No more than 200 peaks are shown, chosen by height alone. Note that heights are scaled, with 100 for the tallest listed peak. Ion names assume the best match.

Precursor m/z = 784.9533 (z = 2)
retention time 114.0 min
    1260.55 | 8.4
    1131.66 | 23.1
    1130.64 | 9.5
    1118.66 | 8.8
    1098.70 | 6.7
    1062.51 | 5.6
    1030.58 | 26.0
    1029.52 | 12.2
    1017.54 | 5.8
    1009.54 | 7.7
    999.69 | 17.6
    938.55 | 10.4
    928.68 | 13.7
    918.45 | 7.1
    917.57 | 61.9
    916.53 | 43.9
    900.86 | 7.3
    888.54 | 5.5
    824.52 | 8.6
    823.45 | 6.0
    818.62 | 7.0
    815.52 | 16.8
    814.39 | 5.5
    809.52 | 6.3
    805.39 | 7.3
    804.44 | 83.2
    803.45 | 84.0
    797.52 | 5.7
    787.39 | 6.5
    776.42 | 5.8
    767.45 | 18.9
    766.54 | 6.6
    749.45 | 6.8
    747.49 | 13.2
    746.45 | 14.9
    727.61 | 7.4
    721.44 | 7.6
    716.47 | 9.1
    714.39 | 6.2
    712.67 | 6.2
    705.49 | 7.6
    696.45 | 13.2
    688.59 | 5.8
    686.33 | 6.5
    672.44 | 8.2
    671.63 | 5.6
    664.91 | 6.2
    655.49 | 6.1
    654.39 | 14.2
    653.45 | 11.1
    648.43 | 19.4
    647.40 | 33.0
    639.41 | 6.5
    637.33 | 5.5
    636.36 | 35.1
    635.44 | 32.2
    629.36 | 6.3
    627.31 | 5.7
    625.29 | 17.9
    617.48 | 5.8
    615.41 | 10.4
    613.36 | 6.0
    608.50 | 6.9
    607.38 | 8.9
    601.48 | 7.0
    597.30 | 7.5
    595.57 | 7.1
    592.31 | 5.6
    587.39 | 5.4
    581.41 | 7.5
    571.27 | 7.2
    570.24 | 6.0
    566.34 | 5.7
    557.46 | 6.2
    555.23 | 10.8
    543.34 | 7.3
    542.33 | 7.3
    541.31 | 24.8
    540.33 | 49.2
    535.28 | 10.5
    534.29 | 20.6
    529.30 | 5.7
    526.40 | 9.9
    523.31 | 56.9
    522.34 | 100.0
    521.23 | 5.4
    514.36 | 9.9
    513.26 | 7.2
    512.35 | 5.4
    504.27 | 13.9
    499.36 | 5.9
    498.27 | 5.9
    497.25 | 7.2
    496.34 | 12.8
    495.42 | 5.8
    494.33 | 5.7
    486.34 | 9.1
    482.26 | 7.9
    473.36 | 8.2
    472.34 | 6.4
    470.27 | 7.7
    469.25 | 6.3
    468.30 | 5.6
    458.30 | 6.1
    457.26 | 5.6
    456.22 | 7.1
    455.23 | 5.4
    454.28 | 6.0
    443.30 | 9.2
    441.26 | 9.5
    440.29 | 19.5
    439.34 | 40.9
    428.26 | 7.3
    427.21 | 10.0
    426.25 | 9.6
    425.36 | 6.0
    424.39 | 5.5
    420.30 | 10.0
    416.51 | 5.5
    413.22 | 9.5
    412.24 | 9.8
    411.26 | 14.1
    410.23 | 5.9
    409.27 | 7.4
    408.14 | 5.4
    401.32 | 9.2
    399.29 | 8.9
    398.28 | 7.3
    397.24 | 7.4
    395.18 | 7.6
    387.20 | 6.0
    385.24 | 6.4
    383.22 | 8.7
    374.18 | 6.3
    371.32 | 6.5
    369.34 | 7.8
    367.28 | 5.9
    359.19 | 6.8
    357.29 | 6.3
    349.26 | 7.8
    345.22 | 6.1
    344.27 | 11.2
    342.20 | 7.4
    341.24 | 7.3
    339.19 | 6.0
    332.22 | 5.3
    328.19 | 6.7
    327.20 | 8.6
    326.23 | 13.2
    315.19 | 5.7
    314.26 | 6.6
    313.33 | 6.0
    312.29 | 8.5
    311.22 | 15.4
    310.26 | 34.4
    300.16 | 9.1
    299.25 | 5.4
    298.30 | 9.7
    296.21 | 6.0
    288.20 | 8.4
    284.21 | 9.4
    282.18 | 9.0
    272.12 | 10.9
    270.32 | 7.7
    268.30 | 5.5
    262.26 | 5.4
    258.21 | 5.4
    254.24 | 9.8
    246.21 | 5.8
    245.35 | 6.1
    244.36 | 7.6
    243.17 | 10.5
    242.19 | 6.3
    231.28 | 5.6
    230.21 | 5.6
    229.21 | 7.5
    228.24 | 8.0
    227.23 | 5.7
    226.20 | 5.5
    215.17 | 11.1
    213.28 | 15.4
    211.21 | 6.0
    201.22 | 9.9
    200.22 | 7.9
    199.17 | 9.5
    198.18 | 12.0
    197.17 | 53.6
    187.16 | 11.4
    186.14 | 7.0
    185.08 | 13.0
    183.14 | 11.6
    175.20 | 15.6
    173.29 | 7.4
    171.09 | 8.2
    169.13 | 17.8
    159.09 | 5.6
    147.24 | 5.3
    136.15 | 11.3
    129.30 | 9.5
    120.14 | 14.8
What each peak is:
m/z 175.20: y1
m/z 262.26: y2
m/z 349.26: y3
m/z 420.30: y4
m/z 534.29: y5
m/z 647.40: y6
m/z 746.45: y7
m/z 803.45: y8
m/z 916.53: y9
m/z 1029.52: y10
m/z 1130.64: y11
m/z 197.17: b2
m/z 310.26: b3
m/z 439.34: b4
m/z 540.33: b5
m/z 653.45: b6
m/z 766.54: b7
m/z 823.45: b8
m/z 332.22: y3-17
m/z 629.36: y6-18
m/z 522.34: b5-18
m/z 635.44: b6-18
m/z 1131.66: b11-18
m/z 169.13: a2
m/z 282.18: a3
m/z 411.26: a4
m/z 512.35: a5
Ranked matches:
#1 (+26)-LGLETLLGVLNASSR (0.90)
Modified residues: an acetaldehyde adduct on the N-terminus
Precursor mass error: -0.8 ppm
Intensity explained: 29%
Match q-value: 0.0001
Measured neutral mass: 1567.892 Da
Order taken from the database: L1-G2

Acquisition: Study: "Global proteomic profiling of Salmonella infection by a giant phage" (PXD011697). Peptides were produced with trypsin as the protease. Acquired on Orbitrap Fusion Lumos. Low-resolution MS/MS; allow 0.5 m/z on fragment masses.